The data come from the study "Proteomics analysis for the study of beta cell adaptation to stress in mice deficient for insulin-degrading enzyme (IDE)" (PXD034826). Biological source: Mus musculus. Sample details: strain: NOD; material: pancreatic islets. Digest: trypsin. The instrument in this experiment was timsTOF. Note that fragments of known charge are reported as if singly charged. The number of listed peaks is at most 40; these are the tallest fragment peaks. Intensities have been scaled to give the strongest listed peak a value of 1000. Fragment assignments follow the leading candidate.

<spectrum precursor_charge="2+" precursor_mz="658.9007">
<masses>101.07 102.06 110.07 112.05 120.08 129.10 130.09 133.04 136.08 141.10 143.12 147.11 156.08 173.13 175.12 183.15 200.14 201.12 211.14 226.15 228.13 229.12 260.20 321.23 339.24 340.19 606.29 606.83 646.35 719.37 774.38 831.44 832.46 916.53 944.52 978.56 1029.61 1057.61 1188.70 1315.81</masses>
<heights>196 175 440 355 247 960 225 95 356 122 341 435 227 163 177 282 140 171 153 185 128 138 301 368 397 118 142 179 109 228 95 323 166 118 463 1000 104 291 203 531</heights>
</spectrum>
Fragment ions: y(1) +K 147.11, y(2) +L 260.20, y(8) 978.56, y(10) +PI 1188.70, b(2) +KP 226.15, b(3) +I 339.24, b(7) 831.44, b(8) +L 944.52, b(9) +I 1057.61, y(1)-H2O 129.10, y(1)-NH3 130.09, b(3)-H2O 321.23, a(8) 916.53, a(9) 1029.61, internal PI-CO 183.15, internal PI 211.14, internal IPE 340.19, internal PEEHL 606.29, internal PEEHLI 719.37, imm(E) 102.06, imm(H) 110.07
Possible identities:
- KPIPEEHLILK (firm, 99%)
Molecular formula: C62H105N15O16
Precursor error: +0.4 ppm
Matched intensity: 64%
Bonds covered: 7 of 10
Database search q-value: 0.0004
Protein: Protein transport protein Sec31A (Sec31a, Q3UPL0)
Position in protein: 1120-1130
Protein's organism: Mus musculus
Residues whose order the peaks leave open: P4-H7